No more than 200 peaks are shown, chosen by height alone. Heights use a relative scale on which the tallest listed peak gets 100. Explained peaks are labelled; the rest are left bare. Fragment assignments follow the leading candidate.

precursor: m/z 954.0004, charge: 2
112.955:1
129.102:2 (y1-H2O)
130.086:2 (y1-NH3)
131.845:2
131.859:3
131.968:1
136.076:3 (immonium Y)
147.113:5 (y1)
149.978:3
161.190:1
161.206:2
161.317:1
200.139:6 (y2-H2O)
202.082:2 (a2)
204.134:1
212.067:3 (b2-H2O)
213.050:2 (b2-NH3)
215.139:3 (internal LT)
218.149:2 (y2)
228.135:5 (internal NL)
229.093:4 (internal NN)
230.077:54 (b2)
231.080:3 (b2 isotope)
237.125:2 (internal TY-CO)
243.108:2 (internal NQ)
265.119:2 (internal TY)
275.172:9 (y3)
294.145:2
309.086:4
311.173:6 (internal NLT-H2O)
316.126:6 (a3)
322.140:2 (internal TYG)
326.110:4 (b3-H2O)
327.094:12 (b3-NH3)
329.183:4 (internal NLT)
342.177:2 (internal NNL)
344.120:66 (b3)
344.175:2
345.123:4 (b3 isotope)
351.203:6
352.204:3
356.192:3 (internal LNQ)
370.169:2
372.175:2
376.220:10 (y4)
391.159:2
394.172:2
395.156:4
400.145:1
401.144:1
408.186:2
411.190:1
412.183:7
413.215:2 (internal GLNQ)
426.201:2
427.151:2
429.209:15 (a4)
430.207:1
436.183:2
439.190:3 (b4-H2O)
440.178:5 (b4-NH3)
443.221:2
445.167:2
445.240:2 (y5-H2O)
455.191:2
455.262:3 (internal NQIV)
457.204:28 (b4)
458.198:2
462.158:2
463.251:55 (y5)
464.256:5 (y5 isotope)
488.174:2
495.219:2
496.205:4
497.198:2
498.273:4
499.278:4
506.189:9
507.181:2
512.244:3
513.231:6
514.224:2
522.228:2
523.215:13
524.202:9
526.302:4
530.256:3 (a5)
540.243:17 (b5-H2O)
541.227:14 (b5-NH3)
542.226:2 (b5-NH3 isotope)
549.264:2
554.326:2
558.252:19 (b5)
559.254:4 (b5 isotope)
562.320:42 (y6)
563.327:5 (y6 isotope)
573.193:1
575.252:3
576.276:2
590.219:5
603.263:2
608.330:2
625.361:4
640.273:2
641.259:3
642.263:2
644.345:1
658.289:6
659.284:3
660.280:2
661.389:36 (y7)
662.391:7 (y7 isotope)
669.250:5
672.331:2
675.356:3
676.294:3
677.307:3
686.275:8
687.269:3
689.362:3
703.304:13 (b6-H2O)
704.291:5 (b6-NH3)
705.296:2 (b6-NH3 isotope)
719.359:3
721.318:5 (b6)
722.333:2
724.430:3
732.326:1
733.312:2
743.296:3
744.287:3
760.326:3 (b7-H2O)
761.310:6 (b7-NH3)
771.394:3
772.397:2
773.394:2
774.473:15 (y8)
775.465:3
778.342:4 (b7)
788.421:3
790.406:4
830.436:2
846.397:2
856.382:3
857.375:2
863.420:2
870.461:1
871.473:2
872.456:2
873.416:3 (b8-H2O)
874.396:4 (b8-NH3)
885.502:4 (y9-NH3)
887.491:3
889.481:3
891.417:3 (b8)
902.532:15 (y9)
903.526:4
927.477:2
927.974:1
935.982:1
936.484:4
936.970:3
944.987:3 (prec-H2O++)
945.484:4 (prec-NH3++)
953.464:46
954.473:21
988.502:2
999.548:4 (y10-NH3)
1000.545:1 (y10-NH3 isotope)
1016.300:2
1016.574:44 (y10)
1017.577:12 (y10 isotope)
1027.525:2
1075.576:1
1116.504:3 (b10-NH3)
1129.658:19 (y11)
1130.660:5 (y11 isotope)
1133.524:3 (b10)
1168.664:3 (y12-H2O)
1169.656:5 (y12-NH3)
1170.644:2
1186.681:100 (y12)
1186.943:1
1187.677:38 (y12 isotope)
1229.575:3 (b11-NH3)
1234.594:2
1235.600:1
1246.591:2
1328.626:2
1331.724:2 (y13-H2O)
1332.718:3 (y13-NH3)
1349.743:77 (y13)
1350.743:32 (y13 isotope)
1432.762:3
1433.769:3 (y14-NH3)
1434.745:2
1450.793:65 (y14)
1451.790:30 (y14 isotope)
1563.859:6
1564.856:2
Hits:
1) DNNLTYGLNQIVVSTGAK [99%]
Calculated monoisotopic mass: 1905.9796 Da; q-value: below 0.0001; Species: Cellulophaga lytica

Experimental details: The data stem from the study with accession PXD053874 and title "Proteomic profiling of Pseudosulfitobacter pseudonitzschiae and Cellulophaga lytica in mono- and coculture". Species in the dataset: Cellulophaga lytica and Pseudosulfitobacter pseudonitzschiae. Sample conditions: material: cells from agar colonies; medium: RMAR agar (1.2% agar). Digestion enzyme: trypsin. Note that the data were acquired on Orbitrap Exploris 480 with HCD fragmentation.